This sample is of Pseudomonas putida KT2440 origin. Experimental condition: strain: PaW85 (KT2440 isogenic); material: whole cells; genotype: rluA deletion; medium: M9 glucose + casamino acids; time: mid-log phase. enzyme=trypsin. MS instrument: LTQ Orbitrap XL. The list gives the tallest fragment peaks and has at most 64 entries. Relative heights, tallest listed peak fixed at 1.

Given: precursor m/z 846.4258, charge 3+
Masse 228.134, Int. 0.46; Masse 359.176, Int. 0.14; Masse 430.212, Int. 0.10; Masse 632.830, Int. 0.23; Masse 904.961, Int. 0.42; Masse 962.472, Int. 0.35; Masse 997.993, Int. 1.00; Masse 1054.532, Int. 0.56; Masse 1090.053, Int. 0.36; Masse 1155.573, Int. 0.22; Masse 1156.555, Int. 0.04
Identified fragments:
  632.830 y11^2
  904.961 y17^2
  962.472 y18^2
  997.993 y19^2
  1054.532 y20^2
  1090.053 y21^2
  1155.573 y22^2
  228.134 b2
  359.176 b3
  430.212 b4
Candidate sequences:
  LNMAIADGSVSVDGREIYTAEGLR (probable)
Monoisotopic mass: 2536.2592 Da
Mass error: -1.4 ppm
Organism: Pseudomonas putida
Measured neutral mass: 2536.256 Da